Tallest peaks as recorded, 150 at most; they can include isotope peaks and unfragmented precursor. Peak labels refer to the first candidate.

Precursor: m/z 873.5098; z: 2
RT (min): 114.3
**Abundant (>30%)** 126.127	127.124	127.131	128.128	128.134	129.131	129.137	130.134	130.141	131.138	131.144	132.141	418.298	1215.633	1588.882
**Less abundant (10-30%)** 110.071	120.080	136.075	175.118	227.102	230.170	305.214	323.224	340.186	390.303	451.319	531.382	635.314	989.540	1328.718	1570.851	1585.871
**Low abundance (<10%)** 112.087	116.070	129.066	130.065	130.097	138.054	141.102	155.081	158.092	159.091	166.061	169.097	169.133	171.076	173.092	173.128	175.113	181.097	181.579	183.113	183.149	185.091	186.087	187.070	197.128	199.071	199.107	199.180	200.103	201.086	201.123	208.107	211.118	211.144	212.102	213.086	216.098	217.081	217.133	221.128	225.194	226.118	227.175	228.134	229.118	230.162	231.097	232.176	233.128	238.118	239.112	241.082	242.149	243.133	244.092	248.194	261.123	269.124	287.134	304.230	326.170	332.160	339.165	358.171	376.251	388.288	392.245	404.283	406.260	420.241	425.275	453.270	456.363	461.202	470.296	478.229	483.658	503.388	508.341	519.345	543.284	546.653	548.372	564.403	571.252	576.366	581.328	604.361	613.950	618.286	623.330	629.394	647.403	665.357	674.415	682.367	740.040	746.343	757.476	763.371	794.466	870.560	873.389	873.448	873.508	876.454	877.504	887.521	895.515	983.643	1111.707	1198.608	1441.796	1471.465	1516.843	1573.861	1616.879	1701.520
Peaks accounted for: {"175.118": "y1", "635.314": "y5", "763.371": "y6", "876.454": "y7", "989.540": "y8", "1215.633": "y10", "1328.718": "y11", "418.298": "b1", "531.382": "b2", "757.476": "b4", "870.560": "b5", "983.643": "b6", "1111.707": "b7", "158.092": "y1-NH3", "287.134": "y2-NH3", "358.171": "y3-NH3", "618.286": "y5-NH3", "746.343": "y6-NH3", "1198.608": "y10-NH3", "390.303": "a1", "503.388": "a2", "873.508": "precursor(2+)", "332.160": "int PYA", "340.186": "int LPE", "453.270": "int LPEL", "461.202": "int PYAE", "581.328": "int PELLQ", "112.087": "immonium R-NH3", "136.075": "immonium Y", "305.214": "intact tag", "126.127": "reporter", "127.124": "reporter", "127.131": "reporter", "128.128": "reporter", "128.134": "reporter", "129.131": "reporter", "129.137": "reporter", "130.134": "reporter", "130.141": "reporter", "131.138": "reporter", "131.144": "reporter", "132.141": "reporter"}
Proposed sequence: (tmtpro)-LLPELLQPYAER (0.99)
Modified residues: a TMTpro tag on the N-terminus
Formula: C75[13C]7H133N17[15N]2O22
Calculated mass: 1745.0048 Da
Cleavages seen: 7 of 11
Source protein: Bifunctional coenzyme A synthase (Coasy, Q9DBL7)
Residues: 235-246
Organism: Mus musculus
Observed mass: 1745.005 Da

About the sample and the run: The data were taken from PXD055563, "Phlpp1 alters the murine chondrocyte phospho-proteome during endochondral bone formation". organism=Mus musculus. Experimental condition: material: chondrocytes; extract: total protein (unenriched); fraction: 02. Enzymatic digestion was performed using trypsin. Recorded on Orbitrap Fusion Lumos.